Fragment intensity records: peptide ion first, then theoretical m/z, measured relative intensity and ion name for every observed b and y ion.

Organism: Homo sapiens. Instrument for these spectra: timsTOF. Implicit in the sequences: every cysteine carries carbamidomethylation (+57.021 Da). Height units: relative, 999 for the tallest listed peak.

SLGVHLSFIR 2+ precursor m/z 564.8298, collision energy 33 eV
-----
435.271 <999> y3
494.272 <291> b5
522.303 <335> y4
635.388 <445> y5
772.446 <378> y6
871.515 <215> y7
928.536 <196> y8
-----

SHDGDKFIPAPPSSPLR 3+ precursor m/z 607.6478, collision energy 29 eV
-----
328.690 <500> y6++
377.216 <999> y7++
394.172 <712> b7++
450.714 <800> b8++
461.261 <363> y9++
499.241 <678> b9++
534.759 <650> b10++
559.320 <404> y5
583.285 <68> b11++
640.269 <103> b6
655.385 <329> y12++
656.373 <527> y6
753.425 <746> y7
767.370 <459> b15++
787.337 <732> b7
798.923 <404> y15++
824.462 <404> y8
900.421 <390> b8
921.515 <342> y9
1068.511 <130> b10
-----

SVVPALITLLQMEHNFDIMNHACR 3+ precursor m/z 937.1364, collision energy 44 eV
-----
383.229 <999> b4
901.413 <871> y7
1065.488 <128> y17++
1122.030 <871> y18++
1214.090 <728> y20++
1262.617 <185> y21++
-----